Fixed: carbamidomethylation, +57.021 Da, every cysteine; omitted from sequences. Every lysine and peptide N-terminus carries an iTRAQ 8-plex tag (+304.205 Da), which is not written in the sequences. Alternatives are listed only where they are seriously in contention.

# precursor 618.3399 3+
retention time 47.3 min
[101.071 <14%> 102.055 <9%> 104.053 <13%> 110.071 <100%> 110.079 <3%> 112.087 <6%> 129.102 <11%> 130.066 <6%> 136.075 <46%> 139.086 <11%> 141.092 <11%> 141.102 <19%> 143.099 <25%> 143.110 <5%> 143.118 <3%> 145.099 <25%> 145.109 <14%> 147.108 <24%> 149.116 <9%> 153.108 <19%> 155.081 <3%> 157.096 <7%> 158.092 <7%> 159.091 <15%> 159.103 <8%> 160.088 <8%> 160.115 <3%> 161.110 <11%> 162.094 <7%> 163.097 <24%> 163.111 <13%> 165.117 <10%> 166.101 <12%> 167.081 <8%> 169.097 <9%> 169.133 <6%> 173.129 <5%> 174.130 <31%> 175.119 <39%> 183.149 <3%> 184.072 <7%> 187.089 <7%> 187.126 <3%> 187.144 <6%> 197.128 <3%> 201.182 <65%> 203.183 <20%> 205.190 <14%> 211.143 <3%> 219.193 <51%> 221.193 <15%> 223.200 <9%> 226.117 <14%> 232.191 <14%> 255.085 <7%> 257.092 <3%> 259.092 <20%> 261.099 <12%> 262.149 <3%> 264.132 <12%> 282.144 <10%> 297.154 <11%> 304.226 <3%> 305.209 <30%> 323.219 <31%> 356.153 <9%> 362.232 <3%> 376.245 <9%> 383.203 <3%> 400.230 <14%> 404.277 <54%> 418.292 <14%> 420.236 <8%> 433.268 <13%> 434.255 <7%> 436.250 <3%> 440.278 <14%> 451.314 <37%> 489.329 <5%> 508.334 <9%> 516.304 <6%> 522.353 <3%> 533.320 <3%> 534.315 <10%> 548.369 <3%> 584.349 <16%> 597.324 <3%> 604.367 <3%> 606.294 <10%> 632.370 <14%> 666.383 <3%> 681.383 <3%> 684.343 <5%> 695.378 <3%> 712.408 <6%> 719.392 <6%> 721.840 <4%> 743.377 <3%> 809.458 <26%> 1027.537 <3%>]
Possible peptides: {"VPMPPAM(+15.99)PQALPAGR": "secure, 98%"}
PTMs: oxidation on M7
Elemental formula: C75[13C]7H137N22[15N]O21S2
Mass error: -1.5 ppm
Bonds covered: 8 of 14
Order not shown by the fragments: P2-M3, A6-M7, A10-L11, P12-G14
Ions assigned: y1 (175.12), y4 (400.23), y6 (584.35), y7 (712.41), y8 (809.46), y10 (1027.54), b1 (404.28), b3 (632.37), y1-NH3 (158.09), y4-NH3 (383.20), y7-NH3 (695.38), imm. Q (101.07), imm. M (104.05), imm. R-NH3 (112.09)

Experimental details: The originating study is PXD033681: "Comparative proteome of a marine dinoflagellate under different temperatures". Material from Prorocentrum donghaiense was analysed. Experimental condition: material: cells; medium: K medium in filtered seawater (30 psu); itraq mix: 19, 22, 25 and 28 °C, two biological replicates each. enzyme=trypsin. Acquisition details: instrument Q Exactive, fragmentation HCD.